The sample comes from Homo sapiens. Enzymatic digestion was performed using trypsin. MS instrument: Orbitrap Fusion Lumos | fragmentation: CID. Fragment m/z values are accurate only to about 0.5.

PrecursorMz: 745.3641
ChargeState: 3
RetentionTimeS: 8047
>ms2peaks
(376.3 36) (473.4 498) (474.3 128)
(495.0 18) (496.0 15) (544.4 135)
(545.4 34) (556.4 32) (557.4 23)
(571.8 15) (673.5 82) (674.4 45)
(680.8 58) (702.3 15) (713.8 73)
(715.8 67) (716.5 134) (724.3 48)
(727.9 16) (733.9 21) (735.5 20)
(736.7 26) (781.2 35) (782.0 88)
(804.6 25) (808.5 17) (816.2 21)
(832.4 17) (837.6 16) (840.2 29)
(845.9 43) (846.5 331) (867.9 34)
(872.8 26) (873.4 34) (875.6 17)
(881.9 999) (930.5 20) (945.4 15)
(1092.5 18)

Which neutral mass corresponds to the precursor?
Using (m/z − 1.00728) × 3, the mass is 2233.070 Da.

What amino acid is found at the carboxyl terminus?
Lysine, written K.

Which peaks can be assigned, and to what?
y1 376.3
y2 473.4
y3 544.4
y4 673.5
y5 804.6
y6 875.6
b7 945.4
b8 1092.5
b12++ 715.8
b14++ 845.9
y2 M+1 474.3
y3 M+1 545.4
y4 M+1 674.4

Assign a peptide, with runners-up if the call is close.
1) C[+57.0215]C[+57.0215]NHPYLFPVAAMEAPK[+229.1629] (0.99)

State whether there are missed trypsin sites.
There are none.